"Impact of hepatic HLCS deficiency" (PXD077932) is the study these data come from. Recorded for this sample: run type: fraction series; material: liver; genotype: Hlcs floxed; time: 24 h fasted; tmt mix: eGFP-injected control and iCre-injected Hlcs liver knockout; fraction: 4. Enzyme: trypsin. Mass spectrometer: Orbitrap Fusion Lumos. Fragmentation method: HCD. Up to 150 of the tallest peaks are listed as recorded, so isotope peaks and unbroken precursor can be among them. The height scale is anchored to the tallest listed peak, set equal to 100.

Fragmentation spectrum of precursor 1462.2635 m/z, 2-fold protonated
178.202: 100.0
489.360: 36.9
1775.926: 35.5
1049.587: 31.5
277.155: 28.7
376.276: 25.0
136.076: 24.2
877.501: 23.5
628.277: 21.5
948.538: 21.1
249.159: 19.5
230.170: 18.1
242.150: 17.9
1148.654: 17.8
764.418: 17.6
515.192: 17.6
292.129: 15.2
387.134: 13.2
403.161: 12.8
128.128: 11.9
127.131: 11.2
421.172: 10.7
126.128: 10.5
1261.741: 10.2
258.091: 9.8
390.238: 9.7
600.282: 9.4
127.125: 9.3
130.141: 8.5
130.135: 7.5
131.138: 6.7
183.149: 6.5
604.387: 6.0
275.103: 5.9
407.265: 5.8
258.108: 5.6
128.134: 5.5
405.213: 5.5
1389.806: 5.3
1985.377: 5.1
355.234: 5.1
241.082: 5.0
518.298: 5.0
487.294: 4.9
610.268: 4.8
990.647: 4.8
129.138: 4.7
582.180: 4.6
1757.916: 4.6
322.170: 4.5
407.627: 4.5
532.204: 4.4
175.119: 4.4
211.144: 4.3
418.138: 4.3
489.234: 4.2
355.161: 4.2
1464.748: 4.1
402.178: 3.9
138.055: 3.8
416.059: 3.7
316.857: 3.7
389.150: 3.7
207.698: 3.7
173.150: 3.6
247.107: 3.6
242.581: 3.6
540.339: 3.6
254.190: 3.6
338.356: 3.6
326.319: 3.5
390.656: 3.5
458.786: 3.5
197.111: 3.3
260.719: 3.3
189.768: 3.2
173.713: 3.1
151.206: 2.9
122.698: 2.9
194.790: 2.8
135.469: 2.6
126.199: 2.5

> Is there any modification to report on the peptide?
Yes. Modification(s): carbamidomethylation on C11, carbamidomethylation on C19 and a TMT 6/10/11-plex tag on K22.

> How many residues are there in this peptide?
Number of residues: 22.

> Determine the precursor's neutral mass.
2922.512 Da, found by subtracting 1.00728 from the m/z and multiplying the difference by 2.

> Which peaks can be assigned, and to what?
[(126.128, "reporter"), (127.125, "reporter"), (127.131, "reporter"), (128.128, "reporter"), (128.134, "reporter"), (129.138, "reporter"), (130.135, "reporter"), (130.141, "reporter"), (131.138, "reporter"), (136.076, "Y immonium"), (183.149, "internal PI-CO"), (211.144, "internal PI"), (230.170, "intact tag"), (242.150, "internal LQ"), (249.159, "a2+"), (258.091, "internal PC[Carbamidomethyl]"), (258.108, "internal QE"), (277.155, "b2+"), (292.129, "internal QY"), (355.161, "internal QEP"), (355.234, "internal LLQ"), (376.276, "y1+"), (387.134, "internal PC[Carbamidomethyl]E"), (389.150, "internal LC[Carbamidomethyl]D"), (390.238, "b3+"), (403.161, "internal YQE-H2O"), (405.213, "internal LQY"), (418.138, "internal C[Carbamidomethyl]EQ"), (421.172, "internal YQE"), (489.360, "y2+"), (515.192, "internal PC[Carbamidomethyl]EQ"), (518.298, "b4+"), (604.387, "y3+"), (628.277, "internal PC[Carbamidomethyl]EQL"), (764.418, "y4+"), (877.501, "y5+"), (948.538, "y6+"), (1049.587, "y7+"), (1148.654, "y8+"), (1261.741, "y9+"), (1389.806, "y10+"), (1757.916, "y13-H2O+"), (1775.926, "y13+")]

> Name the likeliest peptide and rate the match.
1. YLLQYQEPIPC[Carbamidomethyl]EQLVTALC[Carbamidomethyl]DIK[TMT6plex] 99%